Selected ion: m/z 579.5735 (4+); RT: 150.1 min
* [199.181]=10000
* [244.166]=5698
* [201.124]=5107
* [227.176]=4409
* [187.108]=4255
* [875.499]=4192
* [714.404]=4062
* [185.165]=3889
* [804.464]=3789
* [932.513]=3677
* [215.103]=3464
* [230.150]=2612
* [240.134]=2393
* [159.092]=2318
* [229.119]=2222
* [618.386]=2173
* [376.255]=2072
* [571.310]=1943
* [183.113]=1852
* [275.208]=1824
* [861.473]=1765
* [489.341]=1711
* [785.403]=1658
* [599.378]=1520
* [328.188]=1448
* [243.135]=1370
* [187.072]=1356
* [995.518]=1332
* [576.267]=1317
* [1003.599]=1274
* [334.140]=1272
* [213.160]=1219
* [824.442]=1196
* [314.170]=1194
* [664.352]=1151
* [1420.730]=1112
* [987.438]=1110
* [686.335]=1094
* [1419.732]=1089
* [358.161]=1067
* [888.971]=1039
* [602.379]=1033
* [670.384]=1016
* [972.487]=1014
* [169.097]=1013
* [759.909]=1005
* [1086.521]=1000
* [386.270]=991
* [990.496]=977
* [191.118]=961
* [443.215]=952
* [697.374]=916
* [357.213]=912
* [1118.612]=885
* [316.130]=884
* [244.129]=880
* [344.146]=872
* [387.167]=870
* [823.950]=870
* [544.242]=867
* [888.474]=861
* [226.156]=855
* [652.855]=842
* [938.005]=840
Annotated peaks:
  275.208 y2 +KK
  376.255 y3 +T
  489.341 y4 +I
  618.386 y5 +E
  804.464 y6 +W
  875.499 y7 +A
  1003.599 y8 +K
  1118.612 y9 +D
  652.855 y10^2 +W
  1419.732 y11 +D
  759.909 y12^2 +V
  823.950 y13^2 +K
  888.474 y14^2 +E
  938.005 y15^2 +V
  995.518 y16^2 +D
  227.176 b2 +IL
  199.181 a2
  314.170 internal VDV
  328.188 internal LVD
  344.146 internal DVE
  357.213 internal VEK
  387.167 internal AWE
  443.215 internal VDVE
  159.092 imm(W)
  888.971 y14^2 M+1
  1420.730 y11 M+1
Proposed peptide: ILVDVEKVDWDKAWEITKK
Probability: 99%
Modified residues: none | Elemental formula: C108H171N25O31 | Theoretical neutral mass: 2314.2573 Da | Matched intensity: 41% | Cleavages seen: 16 of 18

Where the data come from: The sample analysed here came from Homo sapiens. The proteins were cleaved with trypsin. The experiment used HCD for fragmentation.